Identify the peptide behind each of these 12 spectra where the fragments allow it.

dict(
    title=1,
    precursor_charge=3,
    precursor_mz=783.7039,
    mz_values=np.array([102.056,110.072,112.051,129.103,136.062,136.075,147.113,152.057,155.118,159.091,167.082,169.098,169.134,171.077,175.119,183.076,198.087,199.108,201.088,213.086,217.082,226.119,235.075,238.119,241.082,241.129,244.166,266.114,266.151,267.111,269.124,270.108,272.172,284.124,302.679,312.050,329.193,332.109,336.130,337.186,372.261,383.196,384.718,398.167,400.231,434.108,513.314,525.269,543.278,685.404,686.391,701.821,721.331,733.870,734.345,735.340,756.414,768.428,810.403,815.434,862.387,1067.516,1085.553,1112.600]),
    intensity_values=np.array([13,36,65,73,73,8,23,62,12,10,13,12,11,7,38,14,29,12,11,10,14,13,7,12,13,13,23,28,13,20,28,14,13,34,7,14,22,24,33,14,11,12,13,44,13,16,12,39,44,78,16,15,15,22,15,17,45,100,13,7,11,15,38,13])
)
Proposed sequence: AGS[+79.9663]AEPASANTSISSAVPPSDKPK - 30%; else AGSAEPASANTS[+79.9663]ISSAVPPSDKPK - 30%; else AGSAEPAS[+79.9663]ANTSISSAVPPSDKPK - 10%; else AGSAEPASANT[+79.9663]SISSAVPPSDKPK - 10%
Same sequence; the site is what is uncertain.
Matched peaks under the best match: 147.11 y1+; 244.17 y2+; 372.26 y3+; 768.43 y7+; 384.72 y7++; 1112.60 y11+; 129.10 y1-H2O+; 198.09 b3-H3PO4+; 269.12 b4-H3PO4+; 398.17 b5-H3PO4+; 102.06 immonium E

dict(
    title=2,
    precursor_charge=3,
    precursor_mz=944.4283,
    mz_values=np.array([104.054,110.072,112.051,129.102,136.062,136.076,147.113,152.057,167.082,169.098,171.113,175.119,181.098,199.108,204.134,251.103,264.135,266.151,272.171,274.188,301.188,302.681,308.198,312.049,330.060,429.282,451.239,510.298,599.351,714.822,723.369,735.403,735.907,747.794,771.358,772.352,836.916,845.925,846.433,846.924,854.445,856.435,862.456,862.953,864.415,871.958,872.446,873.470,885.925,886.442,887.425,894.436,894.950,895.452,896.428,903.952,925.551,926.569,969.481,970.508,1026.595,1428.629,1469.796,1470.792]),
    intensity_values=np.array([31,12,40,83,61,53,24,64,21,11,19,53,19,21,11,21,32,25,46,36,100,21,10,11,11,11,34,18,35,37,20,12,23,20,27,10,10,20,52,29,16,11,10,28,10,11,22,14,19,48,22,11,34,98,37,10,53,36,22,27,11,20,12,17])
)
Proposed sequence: YSDSTNAVANPPAPPAAAS[+79.9663]PPPEDISSK - 60%
Matched peaks: 147.11 y1+; 872.45 y8+; 969.48 y9+; 772.35 y15++; 251.10 b2+; 129.10 y1-H2O+; 1428.63 y14-H2O+; 714.82 y14-H2O++; 723.37 y15-H3PO4++; 896.43 y18-NH3++; 136.08 immonium Y

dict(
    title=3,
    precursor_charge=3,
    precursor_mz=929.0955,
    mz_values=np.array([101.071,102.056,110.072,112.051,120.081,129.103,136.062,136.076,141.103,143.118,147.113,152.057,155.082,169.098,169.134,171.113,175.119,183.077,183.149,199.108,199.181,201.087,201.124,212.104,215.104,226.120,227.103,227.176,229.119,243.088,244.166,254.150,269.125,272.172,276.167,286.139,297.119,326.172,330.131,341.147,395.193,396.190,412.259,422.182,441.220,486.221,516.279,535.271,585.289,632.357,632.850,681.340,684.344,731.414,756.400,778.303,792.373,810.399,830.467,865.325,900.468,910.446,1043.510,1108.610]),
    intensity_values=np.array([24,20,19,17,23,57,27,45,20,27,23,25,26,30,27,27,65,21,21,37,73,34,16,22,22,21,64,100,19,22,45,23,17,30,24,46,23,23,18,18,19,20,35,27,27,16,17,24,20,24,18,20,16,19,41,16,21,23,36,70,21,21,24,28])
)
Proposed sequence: VDAVAEVEDDQDPVPEVSVAQT[+79.9663]PAPK - 80%; else VDAVAEVEDDQDPVPEVS[+79.9663]VAQTPAPK - 5%
Same sequence; the site is what is uncertain.
Matched peaks under the best match: 147.11 y1+; 244.17 y2+; 412.26 y4+; 792.37 y7+; 215.10 b2+; 286.14 b3+; 585.29 b6+; 684.34 b7+; 129.10 y1-H2O+; 1108.61 y11-H3PO4+; 101.07 immonium Q; 102.06 immonium E

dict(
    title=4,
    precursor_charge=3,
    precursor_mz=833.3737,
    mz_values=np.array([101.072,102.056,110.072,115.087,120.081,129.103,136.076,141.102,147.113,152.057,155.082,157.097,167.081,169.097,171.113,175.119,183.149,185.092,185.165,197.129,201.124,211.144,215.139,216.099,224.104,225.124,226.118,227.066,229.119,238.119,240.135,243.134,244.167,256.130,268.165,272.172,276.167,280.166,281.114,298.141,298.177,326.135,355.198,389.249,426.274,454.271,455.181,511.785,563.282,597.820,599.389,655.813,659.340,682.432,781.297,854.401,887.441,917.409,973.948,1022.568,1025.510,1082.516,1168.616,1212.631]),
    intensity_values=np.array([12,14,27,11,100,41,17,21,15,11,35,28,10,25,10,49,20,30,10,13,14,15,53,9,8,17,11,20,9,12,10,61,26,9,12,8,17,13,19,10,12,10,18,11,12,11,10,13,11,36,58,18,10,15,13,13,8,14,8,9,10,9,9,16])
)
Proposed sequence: SPLGVLGGSSQS[+79.9663]HEDIYQSAETR - 45%; else SPLGVLGGSS[+79.9663]QSHEDIYQSAETR - 25%; else SPLGVLGGS[+79.9663]SQSHEDIYQSAETR - 20%
Same sequence; the site is what is uncertain.
Matched peaks under the best match: 175.12 y1+; 276.17 y2+; 563.28 y5+; 854.40 y7+; 1082.52 y9+; 185.09 b2+; 298.18 b3+; 355.20 b4+; 454.27 b5+; 917.41 y17-H3PO4++; 973.95 y18-H3PO4++; 167.08 b2-H2O+; 280.17 b3-H2O+; 157.10 a2+; 426.27 a5+; 268.17 PLG internal; 101.07 immonium Q; 102.06 immonium E; 110.07 immonium H; 136.08 immonium Y

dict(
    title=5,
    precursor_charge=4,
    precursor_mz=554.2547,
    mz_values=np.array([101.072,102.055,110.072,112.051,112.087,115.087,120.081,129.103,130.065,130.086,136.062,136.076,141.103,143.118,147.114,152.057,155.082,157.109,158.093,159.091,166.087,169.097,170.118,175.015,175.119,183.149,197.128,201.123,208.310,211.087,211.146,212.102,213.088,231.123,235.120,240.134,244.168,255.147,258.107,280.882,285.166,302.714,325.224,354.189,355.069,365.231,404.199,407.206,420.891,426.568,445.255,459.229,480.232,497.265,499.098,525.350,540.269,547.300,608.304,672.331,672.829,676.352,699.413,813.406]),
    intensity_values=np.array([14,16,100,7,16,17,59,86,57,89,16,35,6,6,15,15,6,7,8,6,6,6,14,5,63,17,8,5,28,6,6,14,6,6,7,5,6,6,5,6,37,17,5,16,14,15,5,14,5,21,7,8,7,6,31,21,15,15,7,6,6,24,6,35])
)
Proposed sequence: RQS[+79.9663]WSQEQYKHEMQLR - 80%; else RQSWS[+79.9663]QEQYKHEMQLR - 5%
Same sequence; the site is what is uncertain.
Matched peaks under the best match: 175.12 y1+; 547.30 y4+; 676.35 y5+; 813.41 y6+; 407.21 y6++; 285.17 b2+; 157.11 y1-H2O+; 158.09 y1-NH3+; 608.30 y9-NH3++; 672.33 y10-H2O++; 672.83 y10-NH3++; 354.19 b3-H3PO4+; 540.27 b4-H3PO4+; 101.07 immonium Q; 102.06 immonium E; 110.07 immonium H; 112.09 immonium R-NH3; 136.08 immonium Y; 159.09 immonium W

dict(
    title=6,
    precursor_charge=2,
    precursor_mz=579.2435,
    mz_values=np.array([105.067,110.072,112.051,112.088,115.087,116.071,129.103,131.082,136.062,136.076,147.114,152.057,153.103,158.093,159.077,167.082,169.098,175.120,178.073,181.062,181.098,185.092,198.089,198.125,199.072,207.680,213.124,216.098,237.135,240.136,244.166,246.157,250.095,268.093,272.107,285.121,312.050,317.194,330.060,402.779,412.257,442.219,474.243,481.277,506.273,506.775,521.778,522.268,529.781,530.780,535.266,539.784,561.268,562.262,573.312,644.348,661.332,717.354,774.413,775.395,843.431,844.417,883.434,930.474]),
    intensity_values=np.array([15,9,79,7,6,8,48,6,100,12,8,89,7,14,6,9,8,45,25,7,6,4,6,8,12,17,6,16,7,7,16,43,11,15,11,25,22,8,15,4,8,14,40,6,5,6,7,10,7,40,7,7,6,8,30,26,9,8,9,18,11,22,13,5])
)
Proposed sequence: SQS[+79.9663]MAVGANGR - 99%
Matched peaks: 175.12 y1+; 474.24 y5+; 573.31 y6+; 644.35 y7+; 775.40 y8+; 216.10 b2+; 158.09 y1-NH3+; 844.42 y9-H3PO4+; 198.09 b2-H2O+; 199.07 b2-NH3+; 285.12 b3-H3PO4+; 112.09 immonium R-NH3

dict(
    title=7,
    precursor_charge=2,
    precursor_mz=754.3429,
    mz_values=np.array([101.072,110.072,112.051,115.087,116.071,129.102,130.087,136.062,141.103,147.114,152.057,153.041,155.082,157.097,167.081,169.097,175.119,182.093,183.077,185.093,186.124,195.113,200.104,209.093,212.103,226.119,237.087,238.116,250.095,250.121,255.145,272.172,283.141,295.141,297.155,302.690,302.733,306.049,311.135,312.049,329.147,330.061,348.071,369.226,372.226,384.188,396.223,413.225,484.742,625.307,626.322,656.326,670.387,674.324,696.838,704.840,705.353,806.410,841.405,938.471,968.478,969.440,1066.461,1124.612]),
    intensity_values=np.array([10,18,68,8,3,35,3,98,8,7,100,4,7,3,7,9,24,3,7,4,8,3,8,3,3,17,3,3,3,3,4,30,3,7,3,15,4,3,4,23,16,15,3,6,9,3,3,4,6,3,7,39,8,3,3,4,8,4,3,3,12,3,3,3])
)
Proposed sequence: QAELPPS[+79.9663]ASTSSPR - 60%; else QAELPPSASTSS[+79.9663]PR - 20%; else QAELPPSAS[+79.9663]TSSPR - 5%
Same sequence; the site is what is uncertain.
Matched peaks under the best match: 175.12 y1+; 272.17 y2+; 705.35 y7+; 1066.46 y10+; 200.10 b2+; 329.15 b3+; 255.15 y2-NH3+; 968.48 y10-H3PO4+; 484.74 y10-H3PO4++; 182.09 b2-H2O+; 183.08 b2-NH3+; 311.14 b3-H2O+; 101.07 a1+

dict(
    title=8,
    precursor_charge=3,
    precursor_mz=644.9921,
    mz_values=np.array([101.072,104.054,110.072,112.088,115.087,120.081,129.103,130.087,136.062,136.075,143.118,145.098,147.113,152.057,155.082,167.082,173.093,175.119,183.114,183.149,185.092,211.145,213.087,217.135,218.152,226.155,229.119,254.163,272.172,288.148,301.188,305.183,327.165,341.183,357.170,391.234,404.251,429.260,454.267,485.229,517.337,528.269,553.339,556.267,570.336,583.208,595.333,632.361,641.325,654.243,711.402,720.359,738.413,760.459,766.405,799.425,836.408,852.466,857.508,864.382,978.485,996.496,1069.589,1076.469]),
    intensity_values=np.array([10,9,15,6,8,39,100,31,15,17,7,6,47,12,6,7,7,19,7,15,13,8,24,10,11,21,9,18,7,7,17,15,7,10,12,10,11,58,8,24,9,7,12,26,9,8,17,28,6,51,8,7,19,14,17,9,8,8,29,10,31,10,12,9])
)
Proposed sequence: RMS[+79.9663]QAPLPDPKDIVSAK - 99%
Matched peaks: 147.11 y1+; 218.15 y2+; 305.18 y3+; 404.25 y4+; 517.34 y5+; 632.36 y6+; 760.46 y7+; 857.51 y8+; 429.26 y8++; 1069.59 y10+; 288.15 b2+; 583.21 b4+; 654.24 b5+; 864.38 b7+; 1076.47 b9+; 129.10 y1-H2O+; 130.09 y1-NH3+; 357.17 b3-H3PO4+; 485.23 b4-H3PO4+; 556.27 b5-H3PO4+; 327.17 b6-H3PO4++; 766.41 b7-H3PO4+; 978.49 b9-H3PO4+; 183.15 PL-CO internal; 185.09 PD-CO internal; 211.15 PL internal; 213.09 PD internal; 226.16 PK internal; 229.12 DI internal; 341.18 DPK internal; 454.27 PKDI internal; 553.34 PKDIV internal; 101.07 immonium Q; 104.05 immonium M; 112.09 immonium R-NH3

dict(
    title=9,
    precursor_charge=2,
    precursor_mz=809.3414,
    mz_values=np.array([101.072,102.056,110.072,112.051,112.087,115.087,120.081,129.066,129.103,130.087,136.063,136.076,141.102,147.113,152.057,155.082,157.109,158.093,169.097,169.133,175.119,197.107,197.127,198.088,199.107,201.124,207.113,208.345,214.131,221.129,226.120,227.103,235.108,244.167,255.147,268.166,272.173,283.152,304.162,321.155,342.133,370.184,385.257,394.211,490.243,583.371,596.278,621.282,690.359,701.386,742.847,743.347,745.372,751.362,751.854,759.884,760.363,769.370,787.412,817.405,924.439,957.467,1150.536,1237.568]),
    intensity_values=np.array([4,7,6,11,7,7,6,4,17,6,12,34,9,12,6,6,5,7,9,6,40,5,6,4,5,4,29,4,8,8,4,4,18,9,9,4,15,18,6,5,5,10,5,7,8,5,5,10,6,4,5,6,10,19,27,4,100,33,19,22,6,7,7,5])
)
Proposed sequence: RGS[+79.9663]SPELGGNNMYR - 85%
Matched peaks: 175.12 y1+; 924.44 y8+; 1150.54 y10+; 1237.57 y11+; 214.13 b2+; 157.11 y1-H2O+; 158.09 y1-NH3+; 321.16 y2-NH3+; 197.11 b2-NH3+; 283.15 b3-H3PO4+; 370.18 b4-H3PO4+; 596.28 b6-H3PO4+; 760.36 p-H3PO4++; 102.06 immonium E; 112.09 immonium R-NH3; 136.08 immonium Y

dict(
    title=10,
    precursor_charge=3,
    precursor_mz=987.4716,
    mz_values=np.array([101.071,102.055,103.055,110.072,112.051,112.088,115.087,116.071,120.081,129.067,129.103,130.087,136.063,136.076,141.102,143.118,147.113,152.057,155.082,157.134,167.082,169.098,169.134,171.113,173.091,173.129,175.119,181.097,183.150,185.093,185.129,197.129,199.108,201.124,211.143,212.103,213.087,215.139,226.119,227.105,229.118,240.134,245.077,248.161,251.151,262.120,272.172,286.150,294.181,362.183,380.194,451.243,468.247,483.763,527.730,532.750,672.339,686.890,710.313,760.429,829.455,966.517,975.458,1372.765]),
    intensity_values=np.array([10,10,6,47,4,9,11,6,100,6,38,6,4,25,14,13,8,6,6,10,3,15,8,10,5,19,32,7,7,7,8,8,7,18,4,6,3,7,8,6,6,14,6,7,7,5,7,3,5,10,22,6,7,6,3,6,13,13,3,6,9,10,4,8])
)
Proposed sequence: ELHIETDHPMTDAPPVLHS[+79.9663]GLTGGISR - 85%
Matched peaks: 175.12 y1+; 760.43 y8+; 532.75 y10++; 380.19 b3+; 362.18 b6++; 975.46 b8+; 710.31 b12++; 829.46 y9-H3PO4+; 966.52 y10-H3PO4+; 483.76 y10-H3PO4++; 1372.77 y14-H3PO4+; 686.89 y14-H3PO4++; 102.06 a1+; 215.14 a2+; 294.18 PPV internal; 110.07 immonium H; 112.09 immonium R-NH3

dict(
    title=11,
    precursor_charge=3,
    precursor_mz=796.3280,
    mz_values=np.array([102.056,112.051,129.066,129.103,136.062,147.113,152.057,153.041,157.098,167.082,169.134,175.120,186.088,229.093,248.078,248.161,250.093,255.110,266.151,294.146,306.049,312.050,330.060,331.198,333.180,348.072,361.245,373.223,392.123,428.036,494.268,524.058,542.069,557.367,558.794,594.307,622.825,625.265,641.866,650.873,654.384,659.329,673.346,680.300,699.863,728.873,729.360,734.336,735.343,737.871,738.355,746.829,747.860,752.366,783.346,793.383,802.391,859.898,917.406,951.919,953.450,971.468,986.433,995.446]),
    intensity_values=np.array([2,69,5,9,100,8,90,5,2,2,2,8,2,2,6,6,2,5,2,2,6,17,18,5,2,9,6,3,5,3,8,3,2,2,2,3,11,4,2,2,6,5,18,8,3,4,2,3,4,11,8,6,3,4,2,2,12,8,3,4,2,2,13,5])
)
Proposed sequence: AGGNSS[+79.9663]DDEETGAETGAGTARPTR - 80%; else AGGNS[+79.9663]SDDEETGAETGAGTARPTR - 20%
Same sequence; the site is what is uncertain.
Matched peaks under the best match: 175.12 y1+; 373.22 y3+; 494.27 y10++; 558.79 y11++; 594.31 y12++; 622.83 y13++; 673.35 y14++; 737.87 y15++; 802.39 y16++; 859.90 y17++; 917.41 y18++; 129.07 b2+; 186.09 b3+; 728.87 y15-H2O++; 729.36 y15-NH3++; 793.38 y16-H2O++; 951.92 y19-H3PO4++; 995.45 y20-H3PO4++; 102.06 immonium E

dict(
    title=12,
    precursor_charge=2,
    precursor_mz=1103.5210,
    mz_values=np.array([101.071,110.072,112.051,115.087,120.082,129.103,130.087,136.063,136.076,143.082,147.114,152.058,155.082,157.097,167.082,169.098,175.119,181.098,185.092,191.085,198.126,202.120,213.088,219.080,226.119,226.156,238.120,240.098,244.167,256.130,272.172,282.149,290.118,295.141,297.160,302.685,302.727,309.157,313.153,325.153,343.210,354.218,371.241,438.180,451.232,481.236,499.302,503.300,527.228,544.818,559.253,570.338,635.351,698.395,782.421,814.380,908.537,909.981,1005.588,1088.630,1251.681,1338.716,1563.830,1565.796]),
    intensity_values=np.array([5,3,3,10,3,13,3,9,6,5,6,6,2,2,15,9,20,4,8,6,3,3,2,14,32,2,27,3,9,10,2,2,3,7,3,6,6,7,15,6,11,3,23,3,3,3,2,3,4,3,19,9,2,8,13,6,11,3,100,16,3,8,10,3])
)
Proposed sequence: SMAPSAPQSYT[+79.9663]PPIQAQPVR - 98%
Matched peaks: 175.12 y1+; 371.24 y3+; 499.30 y4+; 570.34 y5+; 698.40 y6+; 908.54 y8+; 1005.59 y9+; 219.08 b2+; 290.12 b3+; 354.22 y3-NH3+; 1088.63 y10-H3PO4+; 544.82 y10-H3PO4++; 1251.68 y11-H3PO4+; 1338.72 y12-H3PO4+; 1563.83 y14-H3PO4+; 782.42 y14-H3PO4++; 909.98 y17-H3PO4++; 527.23 b6-H2O+; 191.09 a2+; 157.10 PS-CO internal; 167.08 PS-H2O internal; 169.10 AP internal; 185.09 PS internal; 198.13 PQ-CO internal; 226.12 PQ internal; 238.12 APS-H2O internal; 256.13 APS internal; 295.14 PQS-H2O internal; 313.15 PQS internal; 635.35 PPIQAQ internal; 101.07 immonium Q; 136.08 immonium Y

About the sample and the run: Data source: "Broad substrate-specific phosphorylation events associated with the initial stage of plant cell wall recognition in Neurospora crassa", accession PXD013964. Taxon: Neurospora crassa. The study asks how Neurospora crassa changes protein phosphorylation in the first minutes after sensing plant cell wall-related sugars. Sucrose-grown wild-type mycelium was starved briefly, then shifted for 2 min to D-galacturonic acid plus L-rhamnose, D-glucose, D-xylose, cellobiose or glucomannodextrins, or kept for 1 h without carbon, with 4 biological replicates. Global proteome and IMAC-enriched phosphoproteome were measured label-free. For digestion, trypsin was used. Spectrometer: Q Exactive.